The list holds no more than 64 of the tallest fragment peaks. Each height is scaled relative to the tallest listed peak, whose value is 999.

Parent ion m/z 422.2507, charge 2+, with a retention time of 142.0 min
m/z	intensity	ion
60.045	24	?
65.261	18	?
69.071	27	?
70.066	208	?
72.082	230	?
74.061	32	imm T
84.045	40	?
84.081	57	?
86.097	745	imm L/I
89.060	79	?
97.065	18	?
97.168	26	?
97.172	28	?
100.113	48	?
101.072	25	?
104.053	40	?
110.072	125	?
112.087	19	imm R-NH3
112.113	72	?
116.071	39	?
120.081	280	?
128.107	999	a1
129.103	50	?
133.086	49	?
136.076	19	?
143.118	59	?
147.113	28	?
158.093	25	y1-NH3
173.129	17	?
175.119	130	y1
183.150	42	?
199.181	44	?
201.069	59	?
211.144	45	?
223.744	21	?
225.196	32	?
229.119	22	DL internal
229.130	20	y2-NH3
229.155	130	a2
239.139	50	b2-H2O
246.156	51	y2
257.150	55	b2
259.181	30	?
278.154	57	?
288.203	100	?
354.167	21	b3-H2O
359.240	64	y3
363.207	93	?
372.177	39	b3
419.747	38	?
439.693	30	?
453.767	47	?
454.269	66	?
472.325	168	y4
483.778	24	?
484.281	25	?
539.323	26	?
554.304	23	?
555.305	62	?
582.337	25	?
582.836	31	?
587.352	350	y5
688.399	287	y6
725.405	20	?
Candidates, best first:
  (+42.01)-ITDLLAR [0.85]
Modified residues: acetylation on the N-terminus | Chemical formula: C37H66N10O12 | Mass error: +0.8 ppm | Matched intensity: 56% | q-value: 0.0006 | Neutral mass: 842.487 Da

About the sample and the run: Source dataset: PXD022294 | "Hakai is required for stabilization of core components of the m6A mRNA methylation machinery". This one is from Drosophila melanogaster. Conditions of this sample: strain: S2R+; material: cells; genotype: control knockdown (lacZ dsRNA). The protease used was trypsin. The instrument was Q Exactive Plus, and the fragmentation method was HCD.